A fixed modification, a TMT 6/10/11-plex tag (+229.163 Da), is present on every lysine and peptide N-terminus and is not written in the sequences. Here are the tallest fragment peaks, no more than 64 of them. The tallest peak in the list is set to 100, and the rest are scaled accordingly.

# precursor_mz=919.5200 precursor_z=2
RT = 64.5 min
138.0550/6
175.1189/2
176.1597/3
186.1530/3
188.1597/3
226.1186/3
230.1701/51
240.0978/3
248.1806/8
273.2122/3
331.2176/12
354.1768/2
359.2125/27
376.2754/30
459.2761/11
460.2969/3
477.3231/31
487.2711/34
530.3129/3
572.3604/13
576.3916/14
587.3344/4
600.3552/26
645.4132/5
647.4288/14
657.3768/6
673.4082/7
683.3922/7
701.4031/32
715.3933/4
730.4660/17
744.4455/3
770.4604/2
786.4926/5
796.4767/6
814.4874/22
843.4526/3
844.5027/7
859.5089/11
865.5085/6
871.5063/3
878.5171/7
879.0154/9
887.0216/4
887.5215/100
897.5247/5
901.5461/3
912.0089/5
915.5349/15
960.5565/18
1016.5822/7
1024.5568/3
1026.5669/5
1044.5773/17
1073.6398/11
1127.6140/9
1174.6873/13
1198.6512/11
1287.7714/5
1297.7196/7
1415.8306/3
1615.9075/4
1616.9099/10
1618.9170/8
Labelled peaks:
y1 376.2754
y2 477.3231
y3 576.3916
y4 647.4288
y7 1024.5568
b1 359.2125
b2 487.2711
b3 600.3552
b4 701.4031
b5 814.4874
b6 915.5349
b7 1044.5773
y2-NH3 460.2969
y5-CH4SO 730.4660
y6-CH4SO 859.5089
y7-CH4SO 960.5565
y8-CH4SO 1073.6398
y9-CH4SO 1174.6873
y10-CH4SO 1287.7714
y11-CH4SO 1415.8306
b4-H2O 683.3922
b5-H2O 796.4767
b6-H2O 897.5247
b7-H2O 1026.5669
b8-CH4SO 1127.6140
b9-CH4SO 1198.6512
b10-CH4SO 1297.7196
a1 331.2176
a2 459.2761
a3 572.3604
a4 673.4082
a5 786.4926
a7 1016.5822
parent-CH4SO^2 887.5215
intact tag 230.1701
Ranking:
1. EQLTLTEM[+15.9949]AVTK (prob. 0.99)
Modifications: oxidation on M8; Chemical formula: C74[13C]8H142N16[15N]2O26S; Calculated monoisotopic mass: 1837.0272 Da; Mass error: -1.0 ppm; Share of listed intensity explained: 82%; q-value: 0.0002; Measured neutral mass: 1837.025 Da

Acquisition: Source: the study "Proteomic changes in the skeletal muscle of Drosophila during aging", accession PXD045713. The sample was obtained from Drosophila melanogaster. Sample conditions: run type: fraction series; strain: w1118; material: thorax (skeletal muscle), male; mixed conditions: age 1 week and 8 weeks; fraction: 13. Protease for the digest: trypsin. Acquisition details: instrument Orbitrap Fusion, fragmentation HCD.